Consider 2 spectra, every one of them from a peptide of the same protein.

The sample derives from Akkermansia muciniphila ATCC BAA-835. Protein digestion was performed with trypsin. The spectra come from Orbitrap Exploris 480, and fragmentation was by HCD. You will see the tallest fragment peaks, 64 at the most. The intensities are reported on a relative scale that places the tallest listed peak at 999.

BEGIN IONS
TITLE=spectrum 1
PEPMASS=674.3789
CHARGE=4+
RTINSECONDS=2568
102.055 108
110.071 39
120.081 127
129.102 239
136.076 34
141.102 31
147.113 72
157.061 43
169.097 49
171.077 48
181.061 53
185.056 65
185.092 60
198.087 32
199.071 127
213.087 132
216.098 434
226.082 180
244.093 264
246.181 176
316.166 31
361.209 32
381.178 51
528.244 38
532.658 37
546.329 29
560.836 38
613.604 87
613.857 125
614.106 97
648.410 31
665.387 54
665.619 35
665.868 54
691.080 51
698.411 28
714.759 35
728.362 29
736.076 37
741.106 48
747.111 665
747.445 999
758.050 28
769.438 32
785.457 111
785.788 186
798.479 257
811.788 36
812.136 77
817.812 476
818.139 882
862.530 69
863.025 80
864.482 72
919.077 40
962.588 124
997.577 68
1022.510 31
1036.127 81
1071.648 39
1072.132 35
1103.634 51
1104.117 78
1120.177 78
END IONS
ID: NEPDPAFSLKPVAARLSELLGKDVK (very strong)
Fragment matches: 147.11 (y1), 246.18 (y2), 361.21 (y3), 546.33 (y5), 798.48 (y15^2+), 532.66 (y15^3+), 862.53 (y16^2+), 919.08 (y17^2+), 962.59 (y18^2+), 1036.13 (y19^2+), 691.08 (y19^3+), 1071.65 (y20^2+), 714.76 (y20^3+), 1120.18 (y21^2+), 747.11 (y21^3+), 785.46 (y22^3+), 817.81 (y23^3+), 613.60 (y23^4+), 244.09 (b2), 736.08 (b21^3+), 129.10 (y1-H2O), 226.08 (b2-H2O), 216.10 (a2), 141.10 (int(PA-CO)), 169.10 (int(PA)), 185.09 (int(PD-CO)), 213.09 (int(PD)), 316.17 (int(PAF)), 381.18 (int(PDPA)), 528.24 (int(PDPAF)), 102.06 (immonium E), 120.08 (immonium F), 613.86 (y23^4+ iso1), 614.11 (y23^4+ iso2), 747.45 (y21^3+ iso1), 785.79 (y22^3+ iso1), 818.14 (y23^3+ iso1), 863.03 (y16^2+ iso1)

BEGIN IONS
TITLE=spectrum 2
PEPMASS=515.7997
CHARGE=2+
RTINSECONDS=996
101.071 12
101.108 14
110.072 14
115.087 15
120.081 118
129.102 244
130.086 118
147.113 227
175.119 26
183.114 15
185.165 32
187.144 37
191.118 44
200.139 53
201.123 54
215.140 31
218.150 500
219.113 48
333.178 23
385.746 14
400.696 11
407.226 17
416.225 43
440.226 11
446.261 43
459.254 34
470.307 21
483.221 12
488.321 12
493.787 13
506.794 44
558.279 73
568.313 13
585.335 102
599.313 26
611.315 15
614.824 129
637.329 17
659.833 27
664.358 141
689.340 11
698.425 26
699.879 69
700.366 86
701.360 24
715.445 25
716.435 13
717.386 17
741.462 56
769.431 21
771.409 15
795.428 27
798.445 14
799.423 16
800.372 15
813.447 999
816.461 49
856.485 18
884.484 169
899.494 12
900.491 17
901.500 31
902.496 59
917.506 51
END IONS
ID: LTVRDLDAK (very strong)
Fragment matches: 147.11 (y1), 218.15 (y2), 333.18 (y3), 446.26 (y4), 717.39 (y6), 816.46 (y7), 917.51 (y8), 459.25 (y8^2+), 215.14 (b2), 470.31 (b4), 585.34 (b5), 698.43 (b6), 813.45 (b7), 407.23 (b7^2+), 884.48 (b8), 129.10 (y1-H2O), 130.09 (y1-NH3), 200.14 (y2-H2O), 201.12 (y2-NH3), 700.37 (y6-NH3), 798.45 (y7-H2O), 799.42 (y7-NH3), 899.49 (y8-H2O), 900.49 (y8-NH3), 568.31 (b5-NH3), 795.43 (b7-H2O), 187.14 (a2), 856.49 (a8), 506.79 (p-H2O^2+), 101.11 (immonium K)

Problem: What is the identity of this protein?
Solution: Phosphoglycerate kinase (pgk, B2UKW8).

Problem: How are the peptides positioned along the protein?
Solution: LTVRDLDAK (4-12), NEPDPAFSLKPVAARLSELLGKDVK (65-89).

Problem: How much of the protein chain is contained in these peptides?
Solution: Covered residues: 34/403 (8%).